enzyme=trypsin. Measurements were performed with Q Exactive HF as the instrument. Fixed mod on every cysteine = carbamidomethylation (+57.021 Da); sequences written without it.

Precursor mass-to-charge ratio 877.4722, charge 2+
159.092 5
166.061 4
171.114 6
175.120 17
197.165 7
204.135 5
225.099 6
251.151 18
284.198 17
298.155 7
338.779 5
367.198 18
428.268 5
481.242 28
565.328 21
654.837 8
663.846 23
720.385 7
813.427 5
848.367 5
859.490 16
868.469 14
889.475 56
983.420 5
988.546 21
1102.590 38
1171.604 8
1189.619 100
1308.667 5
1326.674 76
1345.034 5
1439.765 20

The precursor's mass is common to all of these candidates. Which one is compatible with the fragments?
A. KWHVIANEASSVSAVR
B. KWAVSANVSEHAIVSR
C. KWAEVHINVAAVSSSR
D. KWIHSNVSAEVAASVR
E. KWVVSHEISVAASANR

Choice D (KWIHSNVSAEVAASVR). b and y ions matched: 4 for A, 4 for B, 4 for C, 12 for D and 4 for E.

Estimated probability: 0.99
Interpreted peaks:
* 159.092 = W immonium
* 171.114 = internal VA
* 175.120 = y(1)
* 225.099 = internal HS
* 251.151 = internal IH
* 298.155 = b(2)-NH3
* 428.268 = b(3)
* 565.328 = b(4)
* 654.837 = y(13)-H2O++
* 663.846 = y(13)++
* 720.385 = y(14)++
* 813.427 = y(15)++
* 868.469 = p-H2O++
* 889.475 = y(9)
* 988.546 = y(10)
* 1102.590 = y(11)
* 1171.604 = y(12)-H2O
* 1189.619 = y(12)
* 1308.667 = y(13)-H2O
* 1326.674 = y(13)
* 1439.765 = y(14)